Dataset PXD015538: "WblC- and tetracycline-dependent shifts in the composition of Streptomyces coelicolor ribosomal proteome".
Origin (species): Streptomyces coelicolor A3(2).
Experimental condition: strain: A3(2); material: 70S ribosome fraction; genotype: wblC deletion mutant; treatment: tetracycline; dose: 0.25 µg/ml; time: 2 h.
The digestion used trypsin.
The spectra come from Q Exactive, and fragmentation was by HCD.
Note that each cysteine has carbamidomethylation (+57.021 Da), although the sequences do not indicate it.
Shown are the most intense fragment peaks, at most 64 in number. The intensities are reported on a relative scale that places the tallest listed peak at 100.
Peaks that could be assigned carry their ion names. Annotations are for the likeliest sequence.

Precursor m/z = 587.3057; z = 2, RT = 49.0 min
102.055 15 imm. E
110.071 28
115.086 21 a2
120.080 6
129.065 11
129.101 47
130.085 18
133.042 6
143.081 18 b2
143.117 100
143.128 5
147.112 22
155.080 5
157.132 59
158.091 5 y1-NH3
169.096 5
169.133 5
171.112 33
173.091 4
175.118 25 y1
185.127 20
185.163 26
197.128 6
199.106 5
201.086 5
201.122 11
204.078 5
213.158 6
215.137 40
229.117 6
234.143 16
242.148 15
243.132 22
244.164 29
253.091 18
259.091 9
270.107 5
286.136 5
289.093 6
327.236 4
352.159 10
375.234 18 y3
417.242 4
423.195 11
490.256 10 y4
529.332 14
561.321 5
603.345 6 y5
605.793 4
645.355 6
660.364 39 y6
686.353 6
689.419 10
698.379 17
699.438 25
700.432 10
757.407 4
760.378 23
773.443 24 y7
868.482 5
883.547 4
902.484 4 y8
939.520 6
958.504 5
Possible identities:
* AAEELGIDLSR (very high, 99%)
Chemical formula: C49H84N14O19; Calculated mass: 1172.6037 Da; Mass error: -5.8 ppm; Cleavages seen: 8 of 10; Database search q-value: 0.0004; Species: Streptomyces coelicolor; Neutral mass: 1172.597 Da; Residues the ladder does not order: L9-S10